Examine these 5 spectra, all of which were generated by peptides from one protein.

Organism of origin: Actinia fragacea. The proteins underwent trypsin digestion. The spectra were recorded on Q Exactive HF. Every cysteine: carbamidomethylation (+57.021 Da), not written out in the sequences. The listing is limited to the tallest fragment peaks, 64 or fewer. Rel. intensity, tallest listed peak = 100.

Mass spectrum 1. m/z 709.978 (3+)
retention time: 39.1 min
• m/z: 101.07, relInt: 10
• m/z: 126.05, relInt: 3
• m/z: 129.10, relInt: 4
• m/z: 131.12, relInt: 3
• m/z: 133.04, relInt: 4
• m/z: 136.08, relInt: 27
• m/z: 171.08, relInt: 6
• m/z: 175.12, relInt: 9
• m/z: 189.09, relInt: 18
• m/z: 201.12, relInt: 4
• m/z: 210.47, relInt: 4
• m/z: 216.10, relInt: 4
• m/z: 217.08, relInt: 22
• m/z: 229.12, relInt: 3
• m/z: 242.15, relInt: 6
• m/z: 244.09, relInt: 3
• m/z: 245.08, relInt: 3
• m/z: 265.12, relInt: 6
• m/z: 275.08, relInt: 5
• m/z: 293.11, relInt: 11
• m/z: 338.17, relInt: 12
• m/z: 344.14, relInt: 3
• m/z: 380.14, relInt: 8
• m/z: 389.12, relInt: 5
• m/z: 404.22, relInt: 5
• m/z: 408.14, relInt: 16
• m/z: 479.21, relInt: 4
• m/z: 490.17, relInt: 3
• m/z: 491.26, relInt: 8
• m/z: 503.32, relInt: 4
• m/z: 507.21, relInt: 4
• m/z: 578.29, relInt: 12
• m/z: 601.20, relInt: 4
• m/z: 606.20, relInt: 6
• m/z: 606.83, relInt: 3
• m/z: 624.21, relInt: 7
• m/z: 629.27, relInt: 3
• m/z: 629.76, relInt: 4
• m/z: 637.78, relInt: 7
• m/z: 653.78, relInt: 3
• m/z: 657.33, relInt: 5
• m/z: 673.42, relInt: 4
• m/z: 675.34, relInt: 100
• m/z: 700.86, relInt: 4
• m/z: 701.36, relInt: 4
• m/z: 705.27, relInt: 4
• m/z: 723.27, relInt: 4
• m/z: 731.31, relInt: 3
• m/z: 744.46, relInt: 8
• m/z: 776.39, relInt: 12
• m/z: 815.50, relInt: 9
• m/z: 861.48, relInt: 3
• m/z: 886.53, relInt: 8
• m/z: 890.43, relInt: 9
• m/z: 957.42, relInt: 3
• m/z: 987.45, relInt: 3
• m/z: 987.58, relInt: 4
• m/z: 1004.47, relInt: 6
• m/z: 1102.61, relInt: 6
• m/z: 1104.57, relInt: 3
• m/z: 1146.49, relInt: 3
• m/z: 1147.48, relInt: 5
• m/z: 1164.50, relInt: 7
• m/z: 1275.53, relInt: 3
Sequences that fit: {"SEYEDVLQCNNTPSSGTAR": "99%"}
What each peak is: 101.07 = imm. Q, 133.04 = imm. C(cam), 136.08 = imm. Y, 175.12 = y1+, 189.09 = a2+, 216.10 = internal NT, 217.08 = b2+, 242.15 = internal LQ, 245.08 = internal ED, 265.12 = internal EY-CO, 275.08 = internal CN, 293.11 = internal EY, 338.17 = y7++, 344.14 = internal EDV, 380.14 = b3+, 389.12 = internal CNN, 404.22 = y4+, 408.14 = internal YED, 490.17 = internal CNNT, 491.26 = y5+, 507.21 = internal YEDV, 578.29 = y6+, 606.20 = b5-H2O+, 624.21 = b5+, 637.78 = y12-H2O++, 657.33 = y7-H2O+, 675.34 = y7+, 705.27 = b6-H2O+, 723.27 = b6+, 776.39 = y8+, 890.43 = y9+, 987.45 = y10-NH3+, 1004.47 = y10+, 1146.49 = y11-H2O+, 1147.48 = y11-NH3+, 1164.50 = y11+, 1275.53 = y12-NH3+
Likely also present: TSQDTAAAAVSVGLK [z=2] - 503.32 = y5+, 673.42 = y7+, 744.46 = y8+, 815.50 = y9+, 886.53 = y10+, 987.58 = y11+, 1102.61 = y12+

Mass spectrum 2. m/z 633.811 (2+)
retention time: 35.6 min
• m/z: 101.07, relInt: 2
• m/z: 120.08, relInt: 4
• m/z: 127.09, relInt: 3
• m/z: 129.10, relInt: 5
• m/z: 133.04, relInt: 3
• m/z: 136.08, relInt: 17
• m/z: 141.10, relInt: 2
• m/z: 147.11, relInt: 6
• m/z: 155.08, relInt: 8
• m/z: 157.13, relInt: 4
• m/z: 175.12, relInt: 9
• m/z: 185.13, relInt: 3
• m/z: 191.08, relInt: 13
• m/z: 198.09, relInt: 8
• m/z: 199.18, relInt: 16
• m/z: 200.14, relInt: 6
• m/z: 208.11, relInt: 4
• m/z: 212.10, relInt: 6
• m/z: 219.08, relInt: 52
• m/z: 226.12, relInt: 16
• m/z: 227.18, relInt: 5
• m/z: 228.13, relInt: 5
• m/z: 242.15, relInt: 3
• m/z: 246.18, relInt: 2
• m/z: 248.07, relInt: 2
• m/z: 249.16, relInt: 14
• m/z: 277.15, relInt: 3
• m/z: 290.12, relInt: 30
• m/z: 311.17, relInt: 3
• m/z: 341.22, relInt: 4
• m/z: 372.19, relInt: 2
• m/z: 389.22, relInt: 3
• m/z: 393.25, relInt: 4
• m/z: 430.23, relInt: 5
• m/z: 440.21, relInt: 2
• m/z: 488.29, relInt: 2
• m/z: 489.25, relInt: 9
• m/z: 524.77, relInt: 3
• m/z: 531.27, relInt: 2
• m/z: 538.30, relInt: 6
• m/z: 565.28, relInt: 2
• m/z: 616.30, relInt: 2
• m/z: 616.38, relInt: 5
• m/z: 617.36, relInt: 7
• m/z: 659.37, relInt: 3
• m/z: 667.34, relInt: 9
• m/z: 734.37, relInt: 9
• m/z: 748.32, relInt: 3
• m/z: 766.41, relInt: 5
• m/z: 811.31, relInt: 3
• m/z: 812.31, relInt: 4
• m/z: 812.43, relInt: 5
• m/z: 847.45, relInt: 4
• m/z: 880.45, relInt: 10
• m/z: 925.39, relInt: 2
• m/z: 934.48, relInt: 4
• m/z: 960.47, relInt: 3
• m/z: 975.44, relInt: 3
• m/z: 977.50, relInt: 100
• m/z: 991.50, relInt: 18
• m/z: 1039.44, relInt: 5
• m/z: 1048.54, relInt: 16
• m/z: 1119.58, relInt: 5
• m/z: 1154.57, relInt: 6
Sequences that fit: {"M[+15.9949]AAPNVETYVR": "99%"}
What each peak is: 136.08 = imm. Y, 155.08 = b2-CH4SO+, 175.12 = y1+, 191.08 = a2+, 212.10 = internal PN, 219.08 = b2+, 226.12 = b3-CH4SO+, 290.12 = b3+, 311.17 = internal PNV, 440.21 = internal PNVE, 489.25 = y8++, 524.77 = y9++, 538.30 = y4+, 667.34 = y5+, 766.41 = y6+, 880.45 = y7+, 960.47 = y8-NH3+, 977.50 = y8+, 1048.54 = y9+, 1119.58 = y10+
Likely also present: IYGSLGNTDSIK [z=2] - 147.11 = y1+, 277.15 = b2+, 734.37 = y7+, 847.45 = y8+, 934.48 = y9+, 991.50 = y10+, 1154.57 = y11+

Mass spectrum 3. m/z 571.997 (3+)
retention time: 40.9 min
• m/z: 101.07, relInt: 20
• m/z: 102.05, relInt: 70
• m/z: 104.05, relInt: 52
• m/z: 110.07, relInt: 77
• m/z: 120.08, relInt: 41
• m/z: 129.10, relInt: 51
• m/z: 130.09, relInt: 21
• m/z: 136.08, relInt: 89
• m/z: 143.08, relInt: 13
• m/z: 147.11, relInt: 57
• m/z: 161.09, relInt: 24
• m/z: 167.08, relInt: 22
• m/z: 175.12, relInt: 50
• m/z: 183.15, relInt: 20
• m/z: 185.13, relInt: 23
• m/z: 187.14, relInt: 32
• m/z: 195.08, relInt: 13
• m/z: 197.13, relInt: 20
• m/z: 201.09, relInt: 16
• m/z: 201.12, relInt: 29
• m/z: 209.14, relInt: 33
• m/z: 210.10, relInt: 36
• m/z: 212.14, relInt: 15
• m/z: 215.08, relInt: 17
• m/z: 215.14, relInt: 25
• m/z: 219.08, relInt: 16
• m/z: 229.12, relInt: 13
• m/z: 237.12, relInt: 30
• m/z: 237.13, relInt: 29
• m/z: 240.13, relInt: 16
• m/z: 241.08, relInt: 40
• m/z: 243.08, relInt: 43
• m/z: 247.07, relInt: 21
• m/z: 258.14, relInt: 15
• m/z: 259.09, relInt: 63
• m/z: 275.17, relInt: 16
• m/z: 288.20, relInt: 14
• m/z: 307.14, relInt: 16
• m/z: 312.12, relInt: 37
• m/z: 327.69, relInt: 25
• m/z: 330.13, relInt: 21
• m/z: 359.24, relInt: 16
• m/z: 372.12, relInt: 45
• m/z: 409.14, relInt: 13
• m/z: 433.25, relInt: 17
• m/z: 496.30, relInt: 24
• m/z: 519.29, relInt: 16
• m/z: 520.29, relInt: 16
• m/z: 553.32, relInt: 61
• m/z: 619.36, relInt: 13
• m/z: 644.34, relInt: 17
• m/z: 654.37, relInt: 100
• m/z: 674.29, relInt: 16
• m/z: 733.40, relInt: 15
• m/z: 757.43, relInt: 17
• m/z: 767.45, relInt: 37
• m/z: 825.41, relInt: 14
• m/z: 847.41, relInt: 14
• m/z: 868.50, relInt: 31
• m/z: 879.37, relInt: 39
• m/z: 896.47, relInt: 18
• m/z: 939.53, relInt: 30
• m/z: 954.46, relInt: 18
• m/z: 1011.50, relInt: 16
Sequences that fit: {"NPHVITIATLTGHAIR": "99%"}
What each peak is: 110.07 = imm. H, 175.12 = y1+, 195.08 = b2-NH3+, 288.20 = y2+, 327.69 = y6++, 359.24 = y3+, 496.30 = y4+, 553.32 = y5+, 644.34 = b6-H2O+, 654.37 = y6+, 757.43 = b7-H2O+, 767.45 = y7+, 868.50 = y8+, 939.53 = y9+

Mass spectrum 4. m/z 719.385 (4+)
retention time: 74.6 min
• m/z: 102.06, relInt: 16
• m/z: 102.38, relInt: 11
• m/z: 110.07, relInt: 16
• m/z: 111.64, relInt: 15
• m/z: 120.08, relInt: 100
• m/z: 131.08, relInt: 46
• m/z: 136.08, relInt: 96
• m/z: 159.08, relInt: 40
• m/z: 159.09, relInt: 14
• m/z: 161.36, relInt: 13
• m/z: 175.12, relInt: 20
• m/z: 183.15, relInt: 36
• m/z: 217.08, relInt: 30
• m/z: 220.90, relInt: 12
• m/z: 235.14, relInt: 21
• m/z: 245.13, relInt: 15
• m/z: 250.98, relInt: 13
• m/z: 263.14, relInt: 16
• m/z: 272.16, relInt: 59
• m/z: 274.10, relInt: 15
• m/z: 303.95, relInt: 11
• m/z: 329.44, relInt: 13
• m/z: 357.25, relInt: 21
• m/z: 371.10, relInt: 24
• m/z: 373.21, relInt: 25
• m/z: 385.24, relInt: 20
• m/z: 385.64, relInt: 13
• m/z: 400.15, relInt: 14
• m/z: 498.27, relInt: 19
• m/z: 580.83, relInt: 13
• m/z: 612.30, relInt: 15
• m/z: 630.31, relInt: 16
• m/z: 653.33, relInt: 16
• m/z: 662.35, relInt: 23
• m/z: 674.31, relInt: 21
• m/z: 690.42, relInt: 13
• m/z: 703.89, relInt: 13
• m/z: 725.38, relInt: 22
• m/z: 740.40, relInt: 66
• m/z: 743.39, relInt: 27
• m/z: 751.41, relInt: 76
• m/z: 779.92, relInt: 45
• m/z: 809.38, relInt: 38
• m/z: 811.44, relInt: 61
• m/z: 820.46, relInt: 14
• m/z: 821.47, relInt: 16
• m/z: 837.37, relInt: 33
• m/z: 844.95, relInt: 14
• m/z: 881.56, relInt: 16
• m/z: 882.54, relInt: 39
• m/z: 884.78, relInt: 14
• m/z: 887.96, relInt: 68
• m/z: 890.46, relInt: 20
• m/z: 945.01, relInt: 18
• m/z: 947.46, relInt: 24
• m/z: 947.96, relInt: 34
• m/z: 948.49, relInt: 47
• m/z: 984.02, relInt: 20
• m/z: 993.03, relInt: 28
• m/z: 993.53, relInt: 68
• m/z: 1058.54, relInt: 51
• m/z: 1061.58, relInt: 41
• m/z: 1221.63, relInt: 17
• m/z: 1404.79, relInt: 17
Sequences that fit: {"SAGSDVLLFPLSEGPPFVIHAPTGPVNR": "99%"}
What each peak is: 102.06 = imm. E, 110.07 = imm. H, 120.08 = imm. F, 131.08 = a2+, 159.08 = b2+, 175.12 = y1+, 217.08 = internal SE, 245.13 = internal FP, 263.14 = y5-NH3++, 274.10 = internal SEG, 400.15 = b5-H2O+, 580.83 = y11++, 612.30 = b7-H2O+, 630.31 = b7+, 662.35 = y19+++, 725.38 = b8-H2O+, 740.40 = y7+, 743.39 = b8+, 751.41 = y14++, 779.92 = y15++, 811.44 = y8+, 887.96 = y17++, 890.46 = b9+, 948.49 = y9+, 984.02 = y19-H2O++, 993.03 = y19++, 1061.58 = y10+

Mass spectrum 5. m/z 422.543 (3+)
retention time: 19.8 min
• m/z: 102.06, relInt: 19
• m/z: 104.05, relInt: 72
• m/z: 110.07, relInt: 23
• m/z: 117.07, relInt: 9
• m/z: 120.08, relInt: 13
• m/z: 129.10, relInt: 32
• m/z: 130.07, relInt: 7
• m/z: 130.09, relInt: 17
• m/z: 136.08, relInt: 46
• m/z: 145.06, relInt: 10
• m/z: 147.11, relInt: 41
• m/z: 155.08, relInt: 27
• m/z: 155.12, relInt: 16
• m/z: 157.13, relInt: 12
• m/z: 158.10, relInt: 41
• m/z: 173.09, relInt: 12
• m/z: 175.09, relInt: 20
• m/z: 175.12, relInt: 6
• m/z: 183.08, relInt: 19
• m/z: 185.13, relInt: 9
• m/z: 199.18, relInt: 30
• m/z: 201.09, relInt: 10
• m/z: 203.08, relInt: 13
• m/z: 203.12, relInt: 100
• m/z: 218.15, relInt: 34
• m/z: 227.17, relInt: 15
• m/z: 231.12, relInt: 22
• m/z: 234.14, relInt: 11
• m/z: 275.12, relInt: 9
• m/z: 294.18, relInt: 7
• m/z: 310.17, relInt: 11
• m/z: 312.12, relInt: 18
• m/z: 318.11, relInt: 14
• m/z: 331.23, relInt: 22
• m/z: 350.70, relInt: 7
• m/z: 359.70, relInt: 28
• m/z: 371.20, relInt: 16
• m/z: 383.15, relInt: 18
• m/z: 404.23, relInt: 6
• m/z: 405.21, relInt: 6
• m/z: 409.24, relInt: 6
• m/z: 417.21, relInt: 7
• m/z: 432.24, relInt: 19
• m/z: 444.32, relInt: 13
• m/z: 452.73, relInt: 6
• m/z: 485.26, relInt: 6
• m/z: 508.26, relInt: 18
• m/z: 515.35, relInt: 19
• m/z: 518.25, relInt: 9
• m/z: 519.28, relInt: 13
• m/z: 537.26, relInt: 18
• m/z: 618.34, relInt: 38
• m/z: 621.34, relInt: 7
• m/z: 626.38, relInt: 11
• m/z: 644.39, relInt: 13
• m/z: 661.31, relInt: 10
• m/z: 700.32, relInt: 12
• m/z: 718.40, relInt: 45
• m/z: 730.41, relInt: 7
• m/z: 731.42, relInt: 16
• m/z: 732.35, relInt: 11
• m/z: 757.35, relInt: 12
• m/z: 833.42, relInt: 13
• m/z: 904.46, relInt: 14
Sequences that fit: {"MVMADPLHHSK": "99%"}
What each peak is: 104.05 = imm. M, 110.07 = imm. H, 129.10 = y1-H2O+, 130.09 = y1-NH3+, 147.11 = y1+, 203.12 = a2+, 231.12 = b2+, 234.14 = y2+, 318.11 = internal MAD, 350.70 = y6-H2O++, 359.70 = y6++, 371.20 = y3+, 417.21 = y7++, 452.73 = y8++, 485.26 = internal PLHH, 508.26 = y4+, 518.25 = y9++, 621.34 = y5+, 718.40 = y6+, 833.42 = y7+, 904.46 = y8+

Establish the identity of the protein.
Aminopeptidase W07G4.4 (LOC116302420, A0A6P8IMG4, Actinia tenebrosa).

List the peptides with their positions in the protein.
SAGSDVLLFPLSEGPPFVIHAPTGPVNR (55-82), MAAPNVETYVR (189-199), MVMADPLHHSK (350-360), NPHVITIATLTGHAIR (368-383), SEYEDVLQCNNTPSSGTAR (435-453).

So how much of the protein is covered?
A total of 85 of 514 residues (17%).